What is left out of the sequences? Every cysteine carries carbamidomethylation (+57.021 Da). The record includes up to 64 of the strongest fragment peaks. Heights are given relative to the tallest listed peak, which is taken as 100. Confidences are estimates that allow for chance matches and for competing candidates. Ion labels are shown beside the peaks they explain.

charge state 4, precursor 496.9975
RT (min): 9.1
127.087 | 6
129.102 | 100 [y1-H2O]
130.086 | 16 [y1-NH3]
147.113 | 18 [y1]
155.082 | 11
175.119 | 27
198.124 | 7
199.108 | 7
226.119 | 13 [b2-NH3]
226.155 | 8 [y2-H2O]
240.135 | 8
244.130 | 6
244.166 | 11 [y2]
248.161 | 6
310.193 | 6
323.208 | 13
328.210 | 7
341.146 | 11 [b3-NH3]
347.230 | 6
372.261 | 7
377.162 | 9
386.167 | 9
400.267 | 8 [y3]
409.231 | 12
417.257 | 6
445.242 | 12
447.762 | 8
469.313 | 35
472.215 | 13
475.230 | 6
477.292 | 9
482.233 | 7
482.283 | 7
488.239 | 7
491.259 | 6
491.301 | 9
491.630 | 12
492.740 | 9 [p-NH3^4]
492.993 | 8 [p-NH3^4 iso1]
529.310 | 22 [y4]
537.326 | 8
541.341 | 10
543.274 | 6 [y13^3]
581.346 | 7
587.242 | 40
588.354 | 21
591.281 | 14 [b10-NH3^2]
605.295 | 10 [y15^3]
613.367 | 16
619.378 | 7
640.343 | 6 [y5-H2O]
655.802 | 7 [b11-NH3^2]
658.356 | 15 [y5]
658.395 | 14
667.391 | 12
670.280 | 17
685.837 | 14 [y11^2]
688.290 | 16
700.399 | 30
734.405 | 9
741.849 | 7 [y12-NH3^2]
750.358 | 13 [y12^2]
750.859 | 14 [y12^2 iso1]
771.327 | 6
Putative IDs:
  [Carbamyl]-KADKESRPENEEERPK (confidence 0.99)
Molecular formula: C80H133N27O32
Precursor error: -0.1 ppm
Matched intensity: 40%
Protein match: Protein XRP2 (RP2, O75695)
Residues the ladder does not order: A2-D3, S6-E11

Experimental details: Sample: Homo sapiens. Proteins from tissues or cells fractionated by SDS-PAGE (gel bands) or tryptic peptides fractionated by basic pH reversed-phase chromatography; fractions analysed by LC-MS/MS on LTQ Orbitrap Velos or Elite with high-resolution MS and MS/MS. Sample conditions: clinical group: histologically normal; time: adult; material: natural killer cells; extract: basic reversed-phase peptide fractionation; method: basic reversed-phase fractionation, LTQ Orbitrap Elite; fraction: 07. The digest was prepared with trypsin. Frag. method: HCD.